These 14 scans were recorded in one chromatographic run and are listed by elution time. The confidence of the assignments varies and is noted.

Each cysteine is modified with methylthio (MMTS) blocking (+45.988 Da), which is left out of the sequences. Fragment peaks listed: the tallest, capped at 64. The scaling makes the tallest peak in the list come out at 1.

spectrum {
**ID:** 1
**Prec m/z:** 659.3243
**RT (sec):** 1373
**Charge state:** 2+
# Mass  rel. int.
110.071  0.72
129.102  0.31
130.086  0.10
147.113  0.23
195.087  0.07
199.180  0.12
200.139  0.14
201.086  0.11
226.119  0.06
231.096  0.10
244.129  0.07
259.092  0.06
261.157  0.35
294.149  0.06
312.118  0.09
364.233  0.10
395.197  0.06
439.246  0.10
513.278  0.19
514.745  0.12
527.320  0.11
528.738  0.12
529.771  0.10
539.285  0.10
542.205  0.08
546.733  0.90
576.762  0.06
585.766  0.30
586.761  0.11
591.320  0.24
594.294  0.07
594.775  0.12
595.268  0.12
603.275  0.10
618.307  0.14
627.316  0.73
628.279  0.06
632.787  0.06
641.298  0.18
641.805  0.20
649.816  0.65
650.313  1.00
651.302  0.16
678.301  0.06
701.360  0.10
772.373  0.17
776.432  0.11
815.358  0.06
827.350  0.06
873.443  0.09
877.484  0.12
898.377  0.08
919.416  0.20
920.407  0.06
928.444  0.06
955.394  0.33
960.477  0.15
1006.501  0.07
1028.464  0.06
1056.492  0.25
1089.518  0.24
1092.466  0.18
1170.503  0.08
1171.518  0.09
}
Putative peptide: [Gln->pyro-Glu]-QEAETGKPVTM[Oxidation]K, 99%
Formula: C55H92N14O21S
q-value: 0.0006
Neutral mass: 1316.634 Da
Peak labels: 650.313 = precursor-H2O++, 129.102 = y1-H2O, 591.320 = y5, 147.113 = y1, 877.484 = y8, 776.432 = y7, 527.320 = y5-CH4SO, 130.086 = y1-NH3, 439.246 = y8++, 539.285 = y10++, 1171.518 = b11, 312.118 = b3, 542.205 = b5, 1006.501 = b10-H2O, 395.197 = y3, 294.149 = y2
Probable second peptide in the scan: QVESTASTPGPSR, charge 2, m/z 658.83; its peaks: 513.278 = y5, 701.360 = y7, 873.443 = y9, 960.477 = y10, 1089.518 = y11

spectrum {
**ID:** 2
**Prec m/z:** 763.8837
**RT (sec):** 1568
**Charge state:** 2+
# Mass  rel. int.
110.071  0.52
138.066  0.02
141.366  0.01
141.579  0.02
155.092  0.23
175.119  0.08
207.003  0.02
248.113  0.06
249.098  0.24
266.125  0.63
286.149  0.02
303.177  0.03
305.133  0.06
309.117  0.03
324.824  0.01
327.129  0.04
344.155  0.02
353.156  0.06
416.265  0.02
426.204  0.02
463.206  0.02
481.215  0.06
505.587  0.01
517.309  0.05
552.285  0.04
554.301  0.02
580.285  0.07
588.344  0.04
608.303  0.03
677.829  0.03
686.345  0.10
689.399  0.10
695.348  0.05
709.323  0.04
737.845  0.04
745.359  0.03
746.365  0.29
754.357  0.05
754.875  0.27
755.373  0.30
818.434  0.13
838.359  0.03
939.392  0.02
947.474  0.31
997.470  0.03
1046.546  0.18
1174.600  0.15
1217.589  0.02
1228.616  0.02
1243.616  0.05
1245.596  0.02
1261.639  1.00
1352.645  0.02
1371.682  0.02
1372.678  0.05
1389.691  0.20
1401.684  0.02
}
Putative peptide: HQSQVEETATLQR, 99%
Formula: C62H103N21O24
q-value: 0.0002
From protein: Cingulin-like 1 (Cgnl1, A0ABK0LKA5)
Taxon: Rattus norvegicus
Neutral mass: 1525.753 Da
Peak labels: 1261.639 = y11, 266.125 = b2, 110.071 = immonium H, 947.474 = y8, 755.373 = precursor-NH3++, 754.875 = precursor-H2O++, 249.098 = b2-NH3, 1389.691 = y12, 1046.546 = y9, 1174.600 = y10, 818.434 = y7, 689.399 = y6, 686.345 = y12-H2O++, 175.119 = y1, 580.285 = b5, 248.113 = b2-H2O, 481.215 = b4, 353.156 = b3, 695.348 = y12++, 517.309 = y4, 1243.616 = y11-H2O, 1372.678 = y12-NH3, 552.285 = a5, 709.323 = b6, 588.344 = y5, 838.359 = b7, 303.177 = y2, 463.206 = b4-H2O, 416.265 = y3, 1352.645 = b12, 344.155 = internal QSQ, 1371.682 = y12-H2O, 286.149 = y2-NH3

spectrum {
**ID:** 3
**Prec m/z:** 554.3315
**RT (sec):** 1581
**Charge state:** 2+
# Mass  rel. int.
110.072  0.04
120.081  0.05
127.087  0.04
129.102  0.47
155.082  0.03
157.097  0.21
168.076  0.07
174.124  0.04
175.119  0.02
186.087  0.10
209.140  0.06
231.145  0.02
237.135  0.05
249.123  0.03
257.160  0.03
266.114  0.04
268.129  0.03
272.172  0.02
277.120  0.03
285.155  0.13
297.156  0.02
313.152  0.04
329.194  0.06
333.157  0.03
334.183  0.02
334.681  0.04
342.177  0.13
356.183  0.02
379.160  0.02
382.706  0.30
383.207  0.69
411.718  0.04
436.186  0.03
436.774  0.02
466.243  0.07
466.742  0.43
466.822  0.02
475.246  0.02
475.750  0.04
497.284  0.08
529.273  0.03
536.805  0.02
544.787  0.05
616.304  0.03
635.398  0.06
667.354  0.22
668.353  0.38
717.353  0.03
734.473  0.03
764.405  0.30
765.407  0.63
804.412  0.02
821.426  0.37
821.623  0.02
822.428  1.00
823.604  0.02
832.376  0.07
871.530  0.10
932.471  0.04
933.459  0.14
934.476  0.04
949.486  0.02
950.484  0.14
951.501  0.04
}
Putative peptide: HVHVHILPR, 90%
Formula: C51H82N18O10
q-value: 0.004
From protein: Bis(5'-adenosyl)-triphosphatase (Fhit, Q9JIX3)
Taxon: Rattus norvegicus
Neutral mass: 1106.648 Da
Peak labels: 871.530 = y7, 209.140 = a2, 635.398 = y5, 237.135 = b2, 110.072 = immonium H, 734.473 = y6, 272.172 = y2, 356.183 = b3-H2O, 175.119 = y1

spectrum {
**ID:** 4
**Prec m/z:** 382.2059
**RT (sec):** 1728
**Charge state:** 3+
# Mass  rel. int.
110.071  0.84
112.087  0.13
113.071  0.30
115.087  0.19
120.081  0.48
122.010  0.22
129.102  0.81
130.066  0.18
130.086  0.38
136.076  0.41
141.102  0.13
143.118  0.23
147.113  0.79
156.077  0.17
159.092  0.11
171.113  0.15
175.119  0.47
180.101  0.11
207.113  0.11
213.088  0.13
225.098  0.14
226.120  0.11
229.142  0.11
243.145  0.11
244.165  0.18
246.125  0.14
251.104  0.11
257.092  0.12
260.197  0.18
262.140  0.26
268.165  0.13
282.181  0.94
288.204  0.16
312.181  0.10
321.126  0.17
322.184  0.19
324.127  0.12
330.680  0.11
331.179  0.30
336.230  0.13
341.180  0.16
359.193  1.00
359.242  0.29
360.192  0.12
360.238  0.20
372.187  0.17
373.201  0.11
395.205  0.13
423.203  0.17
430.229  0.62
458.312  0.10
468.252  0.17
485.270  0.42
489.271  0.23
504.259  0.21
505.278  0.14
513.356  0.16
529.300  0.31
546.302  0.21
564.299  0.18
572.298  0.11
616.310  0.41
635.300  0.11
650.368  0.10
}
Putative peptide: KNEIMVAPDK, 99%
Formula: C49H85N13O16S
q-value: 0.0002
Neutral mass: 1143.596 Da
Peak labels: 359.193 = y3, 129.102 = y1-H2O, 147.113 = y1, 430.229 = y4, 485.270 = b4, 616.310 = b5, 130.086 = y1-NH3, 529.300 = y5, 113.071 = b2-H2O++, 262.140 = y2, 372.187 = b3, 468.252 = b4-NH3, 341.180 = y3-H2O, 268.165 = internal VAP, 226.120 = b2-NH3, 180.101 = y3++, 243.145 = b2

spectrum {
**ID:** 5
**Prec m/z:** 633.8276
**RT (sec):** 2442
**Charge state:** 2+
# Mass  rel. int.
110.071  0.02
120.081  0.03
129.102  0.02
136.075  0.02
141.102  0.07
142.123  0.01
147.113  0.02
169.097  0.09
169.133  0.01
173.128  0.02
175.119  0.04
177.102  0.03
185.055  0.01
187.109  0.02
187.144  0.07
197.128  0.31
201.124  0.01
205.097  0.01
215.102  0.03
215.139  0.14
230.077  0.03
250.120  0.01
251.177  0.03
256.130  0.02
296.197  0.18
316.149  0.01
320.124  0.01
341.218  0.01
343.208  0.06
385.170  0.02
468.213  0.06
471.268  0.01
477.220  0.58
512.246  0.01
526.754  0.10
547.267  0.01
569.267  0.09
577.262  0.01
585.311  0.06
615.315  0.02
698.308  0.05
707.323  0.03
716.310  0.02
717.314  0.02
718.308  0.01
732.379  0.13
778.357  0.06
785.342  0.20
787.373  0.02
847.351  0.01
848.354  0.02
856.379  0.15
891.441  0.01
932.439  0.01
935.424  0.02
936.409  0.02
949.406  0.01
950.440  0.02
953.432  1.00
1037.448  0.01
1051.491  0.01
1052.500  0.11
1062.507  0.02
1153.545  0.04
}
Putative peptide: ITVPASEGSSYR, 90%
Formula: C54H87N15O20
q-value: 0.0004
From protein: Heparan sulfate proteoglycan 2 (Hspg2, F1LTJ5)
Taxon: Rattus norvegicus
Neutral mass: 1265.641 Da
Peak labels: 953.432 = y9, 477.220 = y9++, 197.128 = b2-H2O, 785.342 = y7, 296.197 = b3-H2O, 856.379 = y8, 215.139 = b2, 1052.500 = y10, 526.754 = y10++, 169.097 = internal PA, 569.267 = y5, 187.144 = a2, 141.102 = internal PA-CO, 468.213 = y9-H2O++, 698.308 = y6, 175.119 = y1, 1153.545 = y11, 173.128 = internal TV-CO, 936.409 = y9-NH3, 256.130 = internal PAS, 935.424 = y9-H2O, 385.170 = internal PASE, 136.075 = immonium Y, 201.124 = internal TV, 512.246 = y4

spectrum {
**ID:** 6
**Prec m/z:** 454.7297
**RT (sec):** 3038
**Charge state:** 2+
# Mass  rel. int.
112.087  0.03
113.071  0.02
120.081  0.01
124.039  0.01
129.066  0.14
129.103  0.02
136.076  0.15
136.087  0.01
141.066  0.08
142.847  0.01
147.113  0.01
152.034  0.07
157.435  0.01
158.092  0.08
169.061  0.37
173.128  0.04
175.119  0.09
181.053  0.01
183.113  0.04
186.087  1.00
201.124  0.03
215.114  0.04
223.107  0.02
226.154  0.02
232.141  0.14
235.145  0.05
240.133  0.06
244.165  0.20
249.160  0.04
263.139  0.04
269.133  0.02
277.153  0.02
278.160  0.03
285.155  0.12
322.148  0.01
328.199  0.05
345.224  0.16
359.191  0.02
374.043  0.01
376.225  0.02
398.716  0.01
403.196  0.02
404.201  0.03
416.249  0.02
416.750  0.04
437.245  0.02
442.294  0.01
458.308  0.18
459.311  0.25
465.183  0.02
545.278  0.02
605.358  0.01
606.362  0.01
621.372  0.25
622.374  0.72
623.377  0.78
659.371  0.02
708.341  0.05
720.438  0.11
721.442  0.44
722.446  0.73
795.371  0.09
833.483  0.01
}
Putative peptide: ISYWDPK, 90%
Formula: C44H61N9O12
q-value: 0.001
From protein: Alpha-tocopherol transfer protein (Ttpa, P41034)
Taxon: Rattus norvegicus
Neutral mass: 907.445 Da
Peak labels: 244.165 = y2, 136.076 = immonium Y, 795.371 = y6, 708.341 = y5, 173.128 = a2, 183.113 = b2-H2O, 201.124 = b2, 226.154 = y2-H2O, 129.103 = y1-H2O, 545.278 = y4, 359.191 = y3, 147.113 = y1
Probable second peptide in the scan: GQVYILGR, charge 2, m/z 453.26; its peaks: 175.119 = y1, 186.087 = b2, 232.141 = y2, 285.155 = b3, 345.224 = y3, 458.308 = y4, 621.372 = y5, 720.438 = y6

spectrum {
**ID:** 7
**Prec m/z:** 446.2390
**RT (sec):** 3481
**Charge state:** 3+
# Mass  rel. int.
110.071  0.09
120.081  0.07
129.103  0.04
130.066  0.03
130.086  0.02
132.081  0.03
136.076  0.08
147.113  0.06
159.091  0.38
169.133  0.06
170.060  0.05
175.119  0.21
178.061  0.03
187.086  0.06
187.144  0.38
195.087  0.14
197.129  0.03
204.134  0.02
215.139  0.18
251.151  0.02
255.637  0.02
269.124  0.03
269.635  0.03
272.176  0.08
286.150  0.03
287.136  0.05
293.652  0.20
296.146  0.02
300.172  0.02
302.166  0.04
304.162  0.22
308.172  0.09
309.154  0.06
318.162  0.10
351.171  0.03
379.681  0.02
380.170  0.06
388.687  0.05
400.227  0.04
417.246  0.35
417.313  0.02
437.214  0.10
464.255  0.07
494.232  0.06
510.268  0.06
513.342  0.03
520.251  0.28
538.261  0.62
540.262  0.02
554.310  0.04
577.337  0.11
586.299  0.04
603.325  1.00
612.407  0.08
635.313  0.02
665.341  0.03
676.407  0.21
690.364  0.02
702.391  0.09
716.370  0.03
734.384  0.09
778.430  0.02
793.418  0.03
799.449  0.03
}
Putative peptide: GHLETPVWIER, 99%
Formula: C61H93N17O17
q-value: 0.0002
Neutral mass: 1335.695 Da
Peak labels: 603.325 = y4, 538.261 = b5, 159.091 = immonium W, 417.246 = y3, 520.251 = b5-H2O, 304.162 = y2, 175.119 = y1, 293.652 = y4-NH3++, 195.087 = b2, 318.162 = b6++, 437.214 = b4, 308.172 = b3, 702.391 = y5, 734.384 = b7, 110.071 = immonium H, 272.176 = internal WI-CO, 169.133 = internal PV-CO, 309.154 = b6-H2O++, 510.268 = a5, 287.136 = y2-NH3, 302.166 = y4++, 586.299 = y4-NH3, 400.227 = y6++, 197.129 = internal PV, 286.150 = y2-H2O, 799.449 = y6, 716.370 = b7-H2O, 269.635 = b5++, 300.172 = internal WI, 635.313 = b6, 251.151 = internal HL

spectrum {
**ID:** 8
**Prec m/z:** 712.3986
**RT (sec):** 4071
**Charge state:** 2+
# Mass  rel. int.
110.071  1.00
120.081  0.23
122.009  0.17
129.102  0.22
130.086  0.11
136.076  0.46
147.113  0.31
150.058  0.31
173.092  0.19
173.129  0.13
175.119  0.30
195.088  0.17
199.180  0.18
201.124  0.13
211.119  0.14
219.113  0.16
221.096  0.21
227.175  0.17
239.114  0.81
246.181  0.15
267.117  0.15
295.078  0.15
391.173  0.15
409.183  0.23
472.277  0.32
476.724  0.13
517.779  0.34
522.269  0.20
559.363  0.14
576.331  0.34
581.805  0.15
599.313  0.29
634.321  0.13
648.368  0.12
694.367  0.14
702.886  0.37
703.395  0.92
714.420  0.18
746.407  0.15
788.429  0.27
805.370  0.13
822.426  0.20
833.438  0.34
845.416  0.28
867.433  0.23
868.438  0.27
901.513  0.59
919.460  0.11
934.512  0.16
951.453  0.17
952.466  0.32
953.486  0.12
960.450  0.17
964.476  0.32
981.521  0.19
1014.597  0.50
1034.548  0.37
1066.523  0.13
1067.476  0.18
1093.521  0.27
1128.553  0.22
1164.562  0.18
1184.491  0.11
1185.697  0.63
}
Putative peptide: HTPVQYLLPEVK, 70%; alternatively EAAHLLNDALSIR selected as M+1, 15%; alternatively something else, 15%
More than one sequence is compatible with the scan.
Neutral mass: 1422.783 Da
Peak labels under the best match: 110.071 = immonium H, 703.395 = precursor-H2O++, 239.114 = b2, 1185.697 = y10, 136.076 = immonium Y, 472.277 = y4, 147.113 = y1, 129.102 = y1-H2O, 714.420 = internal PVQYLL, 934.512 = b8-H2O, 246.181 = y2, 211.119 = a2, 130.086 = y1-NH3

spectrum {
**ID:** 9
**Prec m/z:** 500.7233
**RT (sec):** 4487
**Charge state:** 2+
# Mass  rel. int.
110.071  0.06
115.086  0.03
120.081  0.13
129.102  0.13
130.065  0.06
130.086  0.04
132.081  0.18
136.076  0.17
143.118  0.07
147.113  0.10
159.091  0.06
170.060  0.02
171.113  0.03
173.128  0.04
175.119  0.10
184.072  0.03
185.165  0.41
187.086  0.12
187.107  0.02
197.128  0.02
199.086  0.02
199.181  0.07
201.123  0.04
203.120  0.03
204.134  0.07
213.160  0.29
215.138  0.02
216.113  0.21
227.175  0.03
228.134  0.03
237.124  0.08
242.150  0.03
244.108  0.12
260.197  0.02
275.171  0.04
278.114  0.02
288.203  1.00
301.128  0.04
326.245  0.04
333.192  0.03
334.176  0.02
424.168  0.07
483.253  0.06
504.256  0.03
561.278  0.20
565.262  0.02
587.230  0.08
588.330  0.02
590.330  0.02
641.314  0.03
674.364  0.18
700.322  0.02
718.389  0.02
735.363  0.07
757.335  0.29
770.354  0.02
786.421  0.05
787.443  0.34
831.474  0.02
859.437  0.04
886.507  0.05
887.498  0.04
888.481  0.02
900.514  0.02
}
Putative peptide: GWGLYCAGK, 99%
Formula: C45H65N11O11S2
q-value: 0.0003
Neutral mass: 999.432 Da
Peak labels: 757.335 = y7, 216.113 = a2, 136.076 = immonium Y, 129.102 = y1-H2O, 244.108 = b2, 147.113 = y1, 587.230 = y5, 424.168 = y4, 204.134 = y2, 159.091 = immonium W, 130.086 = y1-NH3, 275.171 = y3, 301.128 = b3, 700.322 = y6, 187.107 = y2-NH3, 334.176 = internal GLY

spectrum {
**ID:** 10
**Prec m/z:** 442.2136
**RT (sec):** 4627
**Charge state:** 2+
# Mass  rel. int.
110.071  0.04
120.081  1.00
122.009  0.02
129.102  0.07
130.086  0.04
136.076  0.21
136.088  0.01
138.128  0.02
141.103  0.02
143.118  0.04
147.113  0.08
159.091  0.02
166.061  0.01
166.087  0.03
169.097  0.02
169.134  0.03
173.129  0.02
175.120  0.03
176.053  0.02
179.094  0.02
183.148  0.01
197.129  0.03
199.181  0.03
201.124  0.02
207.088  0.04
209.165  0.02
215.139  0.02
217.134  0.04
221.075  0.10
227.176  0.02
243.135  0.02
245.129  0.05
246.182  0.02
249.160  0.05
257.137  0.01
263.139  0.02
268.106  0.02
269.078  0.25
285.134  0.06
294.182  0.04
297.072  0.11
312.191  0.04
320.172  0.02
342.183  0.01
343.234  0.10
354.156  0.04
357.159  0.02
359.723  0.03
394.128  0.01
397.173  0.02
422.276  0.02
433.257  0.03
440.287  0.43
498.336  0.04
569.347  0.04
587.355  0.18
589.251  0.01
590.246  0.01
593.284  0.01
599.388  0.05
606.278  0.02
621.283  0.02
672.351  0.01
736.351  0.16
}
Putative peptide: FCFPPVK, 99%
Formula: C43H62N8O8S2
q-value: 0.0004
From protein: Bifunctional UDP-N-acetylglucosamine 2-epimerase/N-acetylmannosamine kinase (Gne, O35826)
Taxon: Rattus norvegicus
Neutral mass: 882.413 Da
Peak labels: 120.081 = immonium F, 440.287 = y4, 269.078 = a2, 587.355 = y5, 736.351 = y6, 297.072 = b2, 343.234 = y3, 147.113 = y1, 129.102 = y1-H2O, 245.129 = internal FP, 294.182 = y5++, 217.134 = internal FP-CO, 130.086 = y1-NH3, 169.134 = internal PV-CO, 197.129 = internal PV, 422.276 = y4-H2O, 246.182 = y2, 342.183 = internal FPP, 394.128 = internal CFP

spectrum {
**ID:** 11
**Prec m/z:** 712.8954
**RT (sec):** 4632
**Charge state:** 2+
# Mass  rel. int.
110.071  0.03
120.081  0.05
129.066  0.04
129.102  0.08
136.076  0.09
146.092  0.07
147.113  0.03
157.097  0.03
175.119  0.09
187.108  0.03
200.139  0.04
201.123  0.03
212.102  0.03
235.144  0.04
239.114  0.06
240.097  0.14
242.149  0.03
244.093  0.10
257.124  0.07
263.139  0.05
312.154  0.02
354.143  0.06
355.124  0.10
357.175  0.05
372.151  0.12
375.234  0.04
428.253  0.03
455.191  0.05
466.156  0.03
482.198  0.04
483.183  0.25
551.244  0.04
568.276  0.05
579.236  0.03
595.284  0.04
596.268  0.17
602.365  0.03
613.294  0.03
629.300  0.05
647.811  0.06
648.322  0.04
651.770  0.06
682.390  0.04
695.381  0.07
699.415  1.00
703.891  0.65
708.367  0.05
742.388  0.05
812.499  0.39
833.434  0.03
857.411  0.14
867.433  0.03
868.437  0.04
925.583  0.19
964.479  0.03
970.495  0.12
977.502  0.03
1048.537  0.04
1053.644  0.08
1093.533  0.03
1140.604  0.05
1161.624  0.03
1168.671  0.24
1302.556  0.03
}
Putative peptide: QQDQLLPNLTVR, 99%
Formula: C61H105N19O20
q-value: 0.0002
From protein: ATP-binding cassette sub-family G member 8 (Abcg8, P58428)
Taxon: Rattus norvegicus
Neutral mass: 1423.776 Da
Peak labels: 699.415 = y6, 703.891 = precursor-H2O++, 812.499 = y7, 483.183 = b4-NH3, 1168.671 = y10, 925.583 = y8, 596.268 = b5-NH3, 240.097 = b2-NH3, 372.151 = b3, 244.093 = internal QD, 355.124 = b3-NH3, 175.119 = y1, 1053.644 = y9, 257.124 = b2, 239.114 = b2-H2O, 354.143 = b3-H2O, 708.367 = b6-H2O, 357.175 = internal DQL, 482.198 = b4-H2O, 375.234 = y3, 595.284 = b5-H2O, 682.390 = y6-NH3, 428.253 = internal NLTV, 613.294 = b5, 602.365 = y5, 242.149 = internal QL, 212.102 = internal PN, 201.123 = internal TV
Probable second peptide in the scan: GVEGLIDIENPNR, charge 2, m/z 713.37; its peaks: 157.097 = b2, 629.300 = y5, 742.388 = y6, 857.411 = y7, 970.495 = y8, 1140.604 = y10

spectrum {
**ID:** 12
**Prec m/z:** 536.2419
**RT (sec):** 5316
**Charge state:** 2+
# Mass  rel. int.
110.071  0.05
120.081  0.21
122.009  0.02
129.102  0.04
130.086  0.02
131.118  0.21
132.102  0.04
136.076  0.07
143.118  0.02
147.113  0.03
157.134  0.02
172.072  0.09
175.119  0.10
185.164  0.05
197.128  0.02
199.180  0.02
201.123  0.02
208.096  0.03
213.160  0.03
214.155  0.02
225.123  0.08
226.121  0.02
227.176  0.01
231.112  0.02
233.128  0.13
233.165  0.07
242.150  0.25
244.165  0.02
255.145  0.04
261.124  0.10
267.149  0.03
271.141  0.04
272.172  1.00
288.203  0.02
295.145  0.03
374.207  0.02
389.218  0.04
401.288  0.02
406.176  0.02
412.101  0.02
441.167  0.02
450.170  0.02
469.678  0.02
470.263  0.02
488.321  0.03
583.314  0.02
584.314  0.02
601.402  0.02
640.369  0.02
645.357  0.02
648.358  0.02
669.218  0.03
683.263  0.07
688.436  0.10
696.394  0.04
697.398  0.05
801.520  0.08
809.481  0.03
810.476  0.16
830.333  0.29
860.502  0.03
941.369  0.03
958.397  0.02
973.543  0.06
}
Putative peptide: LQFFCDPR, 95%
Formula: C48H70N12O12S2
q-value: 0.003
From protein: Acylglycerol kinase, mitochondrial (Agk, D3Z9L0)
Taxon: Rattus norvegicus
Neutral mass: 1070.469 Da
Peak labels: 272.172 = y2, 830.333 = y6, 242.150 = b2, 120.081 = immonium F, 175.119 = y1, 225.123 = b2-NH3, 683.263 = y5, 255.145 = y2-NH3, 389.218 = b3, 267.149 = internal FF-CO, 295.145 = internal FF, 941.369 = y7-NH3, 214.155 = a2, 958.397 = y7, 412.101 = internal FCD
Probable second peptide in the scan: GNVLSLSLLR, charge 2, m/z 536.33; its peaks: 172.072 = b2, 271.141 = b3, 288.203 = y2, 401.288 = y3, 488.321 = y4, 601.402 = y5, 688.436 = y6, 801.520 = y7

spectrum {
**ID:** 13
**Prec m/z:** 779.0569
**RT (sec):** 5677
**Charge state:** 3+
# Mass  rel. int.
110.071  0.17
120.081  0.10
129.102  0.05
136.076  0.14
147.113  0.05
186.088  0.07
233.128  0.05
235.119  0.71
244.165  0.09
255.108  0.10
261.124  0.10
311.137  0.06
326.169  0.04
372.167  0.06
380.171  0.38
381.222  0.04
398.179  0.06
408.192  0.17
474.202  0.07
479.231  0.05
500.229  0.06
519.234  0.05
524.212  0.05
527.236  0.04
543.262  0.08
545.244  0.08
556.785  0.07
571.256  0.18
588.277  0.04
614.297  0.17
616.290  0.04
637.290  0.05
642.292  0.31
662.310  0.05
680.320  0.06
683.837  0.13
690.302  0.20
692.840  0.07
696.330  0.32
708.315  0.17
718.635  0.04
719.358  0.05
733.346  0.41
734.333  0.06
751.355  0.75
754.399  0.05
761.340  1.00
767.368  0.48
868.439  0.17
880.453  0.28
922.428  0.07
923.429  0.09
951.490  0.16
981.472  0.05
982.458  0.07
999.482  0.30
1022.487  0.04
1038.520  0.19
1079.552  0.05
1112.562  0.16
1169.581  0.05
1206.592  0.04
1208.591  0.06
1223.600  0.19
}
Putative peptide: LPDLSLDNMIGQSAIAGEEHPK, 98%
Formula: C100H163N27O35S
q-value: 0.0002
From protein: WD repeat domain 11 (Wdr11, A0A8I6ACB1)
Taxon: Rattus norvegicus
Neutral mass: 2334.149 Da
Peak labels: 767.368 = y7, 696.330 = y6, 999.482 = b9, 880.453 = y8, 1223.600 = y12, 1038.520 = y10, 868.439 = b8, 110.071 = immonium H, 1112.562 = b10, 951.490 = y9, 244.165 = y2, 982.458 = b9-NH3, 474.202 = internal LDNM, 1169.581 = b11, 147.113 = y1, 754.399 = b7, 129.102 = y1-H2O, 981.472 = b9-H2O, 326.169 = b3, 381.222 = y3

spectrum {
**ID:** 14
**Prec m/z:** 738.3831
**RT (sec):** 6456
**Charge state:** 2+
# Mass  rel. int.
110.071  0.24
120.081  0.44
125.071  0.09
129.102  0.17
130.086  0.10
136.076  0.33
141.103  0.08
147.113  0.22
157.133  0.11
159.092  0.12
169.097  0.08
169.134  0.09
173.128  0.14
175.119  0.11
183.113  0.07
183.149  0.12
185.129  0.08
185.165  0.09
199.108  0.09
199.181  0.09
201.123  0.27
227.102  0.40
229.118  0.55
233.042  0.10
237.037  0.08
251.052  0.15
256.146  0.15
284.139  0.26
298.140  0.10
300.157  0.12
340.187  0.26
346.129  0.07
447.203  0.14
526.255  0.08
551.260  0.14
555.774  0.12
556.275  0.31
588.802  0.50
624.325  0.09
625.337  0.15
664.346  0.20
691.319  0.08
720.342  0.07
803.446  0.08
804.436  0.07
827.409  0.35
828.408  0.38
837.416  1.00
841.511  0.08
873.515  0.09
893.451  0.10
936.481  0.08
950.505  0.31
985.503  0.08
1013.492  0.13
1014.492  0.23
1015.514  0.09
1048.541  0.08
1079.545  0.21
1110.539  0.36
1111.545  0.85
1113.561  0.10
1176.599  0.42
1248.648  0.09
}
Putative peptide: LDAPELPDFSMLK, 90%
Formula: C67H106N14O21S
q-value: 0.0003
From protein: Vacuolar protein sorting-associated protein 33B (Vps33b, Q63616)
Taxon: Rattus norvegicus
Neutral mass: 1474.752 Da
Peak labels: 837.416 = y7, 229.118 = b2, 588.802 = y10++, 120.081 = immonium F, 1176.599 = y10, 950.505 = y8, 201.123 = a2, 340.187 = internal PEL, 147.113 = y1, 1079.545 = y9, 129.102 = y1-H2O, 625.337 = y5, 300.157 = b3, 130.086 = y1-NH3, 298.140 = internal APE, 624.325 = y11++, 526.255 = b5

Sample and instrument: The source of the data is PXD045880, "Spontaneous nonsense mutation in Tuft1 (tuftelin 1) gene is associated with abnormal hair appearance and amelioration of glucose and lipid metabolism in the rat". Origin (species): Rattus norvegicus. The study asks how a spontaneous nonsense mutation in the Tuft1 gene, found in the BXH6 recombinant inbred rat strain, affects glucose and lipid metabolism. Liver proteomes of four wild-type and four Tuft1 mutant BXH6 rats were compared by label-free DDA proteomics. Liver powder solubilised in 1% SDS, reduced with TCEP, alkylated with MMTS, SP4 cleanup, Lys-C/trypsin digestion, C18 desalting; 50 cm C18 nanoLC, 120 min gradient, Orbitrap Exploris 480 DDA with FAIMS (-40/-60 V). Experimental condition: strain: BXH6 recombinant inbred; material: liver; genotype: wild type. Proteins were proteolysed with trypsin. Mass spectrometer: Orbitrap Exploris 480. Fragmentation method: HCD.